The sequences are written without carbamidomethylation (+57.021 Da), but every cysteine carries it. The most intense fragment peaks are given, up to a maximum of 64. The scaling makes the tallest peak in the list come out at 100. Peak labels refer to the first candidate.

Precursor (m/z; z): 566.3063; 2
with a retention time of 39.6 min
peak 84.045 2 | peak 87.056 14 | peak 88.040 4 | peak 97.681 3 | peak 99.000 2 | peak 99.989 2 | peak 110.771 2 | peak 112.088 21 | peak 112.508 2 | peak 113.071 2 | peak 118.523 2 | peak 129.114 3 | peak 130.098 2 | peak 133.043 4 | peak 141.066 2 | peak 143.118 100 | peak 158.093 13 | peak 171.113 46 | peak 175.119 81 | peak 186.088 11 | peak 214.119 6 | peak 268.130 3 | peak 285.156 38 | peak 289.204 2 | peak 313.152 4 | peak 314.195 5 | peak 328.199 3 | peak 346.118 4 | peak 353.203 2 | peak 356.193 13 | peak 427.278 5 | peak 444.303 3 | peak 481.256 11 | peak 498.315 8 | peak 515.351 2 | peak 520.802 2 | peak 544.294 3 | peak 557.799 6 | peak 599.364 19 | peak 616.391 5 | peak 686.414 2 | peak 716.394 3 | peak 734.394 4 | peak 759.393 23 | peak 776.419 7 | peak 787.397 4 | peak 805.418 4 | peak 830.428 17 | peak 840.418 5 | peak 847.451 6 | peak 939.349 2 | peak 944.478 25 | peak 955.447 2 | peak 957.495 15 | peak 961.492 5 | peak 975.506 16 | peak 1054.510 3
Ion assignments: 175.119 y1, 444.303 y3, 616.391 y5, 776.419 y6, 847.451 y7, 961.492 y8, 481.256 y8^2+, 171.113 b2, 285.156 b3, 356.193 b4, 957.495 b9, 158.093 y1-NH3, 314.195 y2-NH3, 427.278 y3-NH3, 498.315 y4-NH3, 599.364 y5-NH3, 759.393 y6-NH3, 830.428 y7-NH3, 944.478 y8-NH3, 268.130 b3-NH3, 143.118 a2, 328.199 a4, 557.799 parent-NH3^2+, 186.088 internal-NA, 214.119 internal-VN, 346.118 internal-NAC, 87.056 Imm-N, 112.088 Imm-R-NH3, 129.114 Imm-R, 133.043 Imm-C(cam)
Peptide matches:
1. AVNACTALRR 0.99
Chemical formula: C45H82N18O14S
Share of listed intensity explained: 86%
Backbone bonds with an ion: 6 of 9
Protein: Rhodanese domain-containing protein (LtaPh_0400500, A0A640K8H9)
Location: 200-209
Taxon: Leishmania tarentolae
Neutral mass: 1130.598 Da
Order taken from the database: A1-V2, T6-A7, L8-R9

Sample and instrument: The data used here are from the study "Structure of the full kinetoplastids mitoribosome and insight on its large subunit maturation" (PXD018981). Species listed for the study: Leishmania tarentolae and Trypanosoma cruzi cruzi. Digested with trypsin. The measurements were made on Q Exactive.